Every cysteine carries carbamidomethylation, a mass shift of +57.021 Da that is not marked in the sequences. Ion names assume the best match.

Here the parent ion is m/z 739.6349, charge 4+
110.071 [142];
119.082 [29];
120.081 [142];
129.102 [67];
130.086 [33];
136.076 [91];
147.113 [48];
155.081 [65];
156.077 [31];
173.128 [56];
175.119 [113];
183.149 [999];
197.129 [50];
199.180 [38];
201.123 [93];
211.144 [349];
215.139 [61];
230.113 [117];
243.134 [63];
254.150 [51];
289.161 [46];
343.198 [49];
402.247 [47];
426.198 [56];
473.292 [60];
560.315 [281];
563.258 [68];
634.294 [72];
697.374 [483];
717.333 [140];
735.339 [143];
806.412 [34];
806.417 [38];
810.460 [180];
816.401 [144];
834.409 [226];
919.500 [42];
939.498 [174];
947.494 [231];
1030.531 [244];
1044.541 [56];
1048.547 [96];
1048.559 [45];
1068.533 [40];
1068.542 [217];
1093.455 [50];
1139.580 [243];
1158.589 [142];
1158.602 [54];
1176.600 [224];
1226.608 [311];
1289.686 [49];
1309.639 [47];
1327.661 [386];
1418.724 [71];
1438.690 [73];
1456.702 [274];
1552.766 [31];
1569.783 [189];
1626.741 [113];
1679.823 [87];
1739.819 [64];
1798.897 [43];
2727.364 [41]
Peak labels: y1+ +R at 175.12; y2+ +N at 289.16; y3+ +L at 402.25; y5+ +SA at 560.32; y6+ +H at 697.37; y7+ +I at 810.46; y8+ +E at 939.50; y9+ +E at 1068.54; y10+ +A at 1139.58; y11+ +S at 1226.61; y12+ +T at 1327.66; y13+ +E at 1456.70; y14+ +L at 1569.78; y16+ +TQ at 1798.90; b2+ +PL at 211.14; b11+ at 1044.54; y12-H2O+ at 1309.64; y13-H2O+ at 1438.69; y14-NH3+ at 1552.77; y15-H2O+ at 1679.82; y17-H2O++ at 947.49; y26-H2O+ at 2727.36; b16-NH3++ at 806.42; a2+ at 183.15; internal PG at 155.08; internal TV-CO at 173.13; internal LT-H2O at 197.13; internal TV at 201.12; internal LT at 215.14; internal TQ at 230.11; internal LE at 243.13; internal PGV at 254.15; internal LTQ at 343.20; internal PGVGD at 426.20; internal PGVGDH at 563.26; imm H at 110.07
Ranked matches: {"PLPGVGDHATVLTQLETSAEEIHSALNR": "98%"}
Modifications: none | Chemical formula: C127H207N37O44 | Error: +0.2 ppm | Intensity explained: 70% | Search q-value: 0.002 | Taxon: Spodoptera frugiperda | Precursor neutral mass: 2954.510 Da

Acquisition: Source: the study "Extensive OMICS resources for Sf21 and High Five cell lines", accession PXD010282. Species in the dataset: Spodoptera frugiperda and Trichoplusia ni. Experimental condition: strain: Sf21; material: cells; extract: tryptic peptides, high pH reversed-phase prefractionated; method: MaxQuant Andromeda peak list, HCD FTMS. The peptides result from digestion with trypsin. Processing: isotope clusters collapsed and converted to charge 1; other peaks left as measured.